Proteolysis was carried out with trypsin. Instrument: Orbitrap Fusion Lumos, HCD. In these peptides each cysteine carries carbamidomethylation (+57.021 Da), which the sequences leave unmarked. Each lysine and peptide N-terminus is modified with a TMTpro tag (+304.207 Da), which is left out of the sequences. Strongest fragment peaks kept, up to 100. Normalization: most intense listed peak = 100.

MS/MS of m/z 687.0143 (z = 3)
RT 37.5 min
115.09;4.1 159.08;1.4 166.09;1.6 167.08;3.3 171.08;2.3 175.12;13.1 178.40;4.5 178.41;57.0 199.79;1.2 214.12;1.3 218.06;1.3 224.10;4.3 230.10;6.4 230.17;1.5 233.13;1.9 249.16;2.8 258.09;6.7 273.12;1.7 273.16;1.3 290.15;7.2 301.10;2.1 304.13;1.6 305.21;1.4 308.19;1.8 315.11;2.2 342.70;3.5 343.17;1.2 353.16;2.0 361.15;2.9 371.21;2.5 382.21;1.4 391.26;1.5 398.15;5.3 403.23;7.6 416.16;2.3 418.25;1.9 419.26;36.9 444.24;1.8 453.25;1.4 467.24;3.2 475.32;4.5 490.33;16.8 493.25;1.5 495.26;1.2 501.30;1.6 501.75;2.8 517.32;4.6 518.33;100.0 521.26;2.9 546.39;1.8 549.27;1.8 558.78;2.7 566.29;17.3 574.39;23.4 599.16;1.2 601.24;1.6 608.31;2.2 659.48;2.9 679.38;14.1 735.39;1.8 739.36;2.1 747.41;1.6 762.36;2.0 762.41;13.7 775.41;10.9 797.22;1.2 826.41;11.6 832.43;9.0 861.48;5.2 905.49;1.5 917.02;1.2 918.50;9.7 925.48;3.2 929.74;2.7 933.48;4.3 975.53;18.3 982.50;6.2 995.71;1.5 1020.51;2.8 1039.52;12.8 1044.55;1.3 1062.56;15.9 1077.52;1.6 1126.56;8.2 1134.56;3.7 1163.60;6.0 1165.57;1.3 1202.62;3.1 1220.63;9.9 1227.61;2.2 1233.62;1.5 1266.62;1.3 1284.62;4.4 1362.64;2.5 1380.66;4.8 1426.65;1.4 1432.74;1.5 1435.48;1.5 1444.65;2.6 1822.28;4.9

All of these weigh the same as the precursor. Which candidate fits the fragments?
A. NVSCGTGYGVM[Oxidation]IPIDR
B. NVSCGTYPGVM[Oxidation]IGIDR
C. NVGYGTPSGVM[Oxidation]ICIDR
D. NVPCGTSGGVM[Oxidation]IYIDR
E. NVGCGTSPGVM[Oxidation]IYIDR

Answer D: NVPCGTSGGVM[Oxidation]IYIDR. Matched ions (b and y): 5 for A, 5 for B, 5 for C, 23 for D and 15 for E.

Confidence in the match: high
Annotated peaks: internal-GT (159.08), y1 (175.12), internal-GGV (214.12), internal-CG (218.06), internal-PC-CO (230.10), internal-PC (258.09), y2-NH3 (273.12), y2 (290.15), internal-GVM[Oxidation] (304.13), whole tag (305.21), internal-PCG (315.11), internal-GGVM[Oxidation] (361.15), a1 (391.26), y3 (403.23), internal-PCGT (416.16), b1 (419.26), a2 (490.33), b2-NH3 (501.30), b2 (518.33), y4-NH3 (549.27), y4 (566.29), y5 (679.38), a4 (747.41), y6-CH4SO (762.41), b4 (775.41), y6 (826.41), b5 (832.43), y7-CH4SO (861.48), a6 (905.49), y8-CH4SO (918.50), y7 (925.48), b6 (933.48), y9-CH4SO (975.53), y8 (982.50), b7 (1020.51), y9 (1039.52), y10-CH4SO (1062.56), b8 (1077.52), y10 (1126.56), b9 (1134.56), y11-CH4SO (1163.60), y12-CH4SO (1220.63), y11 (1227.61), b10 (1233.62), y12-H2O (1266.62), y12 (1284.62), b11-H2O (1362.64), b11 (1380.66), y13-H2O (1426.65), y13 (1444.65)